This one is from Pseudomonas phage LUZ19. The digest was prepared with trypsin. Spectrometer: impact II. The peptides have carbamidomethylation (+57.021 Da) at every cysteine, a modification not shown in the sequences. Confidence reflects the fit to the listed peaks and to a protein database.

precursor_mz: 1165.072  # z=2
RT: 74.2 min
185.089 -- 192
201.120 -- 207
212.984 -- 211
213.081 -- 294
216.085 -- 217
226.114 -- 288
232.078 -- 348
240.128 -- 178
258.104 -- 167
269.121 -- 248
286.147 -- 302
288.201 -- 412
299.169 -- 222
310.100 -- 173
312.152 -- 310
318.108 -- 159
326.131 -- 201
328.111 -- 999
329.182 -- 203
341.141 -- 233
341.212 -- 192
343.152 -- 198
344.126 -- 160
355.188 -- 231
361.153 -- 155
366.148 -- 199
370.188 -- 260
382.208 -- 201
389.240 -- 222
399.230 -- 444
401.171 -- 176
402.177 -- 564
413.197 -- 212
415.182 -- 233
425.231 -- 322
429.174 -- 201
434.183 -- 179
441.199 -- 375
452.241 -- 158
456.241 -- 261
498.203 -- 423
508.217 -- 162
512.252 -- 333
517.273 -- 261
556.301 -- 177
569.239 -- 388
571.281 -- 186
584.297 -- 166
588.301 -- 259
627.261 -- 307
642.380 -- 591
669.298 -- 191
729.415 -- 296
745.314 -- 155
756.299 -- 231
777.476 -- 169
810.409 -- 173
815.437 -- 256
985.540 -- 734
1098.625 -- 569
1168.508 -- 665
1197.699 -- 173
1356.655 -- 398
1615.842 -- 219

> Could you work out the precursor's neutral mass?
(m/z − 1.00728) × 2 = 2328.129 Da.

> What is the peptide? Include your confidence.
1) DPDLADEM[Oxidation]QTVLGLNLANDIR (prob. 99%)

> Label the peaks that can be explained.
  185.089 a_2
  288.201 y_2
  299.169 int(NLA)
  310.100 b_3-H2O
  328.111 b_3
  329.182 int(QTV)
  415.182 int(DLAD)
  441.199 b_4
  517.273 y_4
  571.281 y_5-NH3
  588.301 y_5
  627.261 b_6
  756.299 b_7
  815.437 y_7
  985.540 y_9
  1098.625 y_10
  1197.699 y_11

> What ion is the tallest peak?
What appears at m/z 328.111 is b_3, namely the first 3 residues (DPD), charge 1+.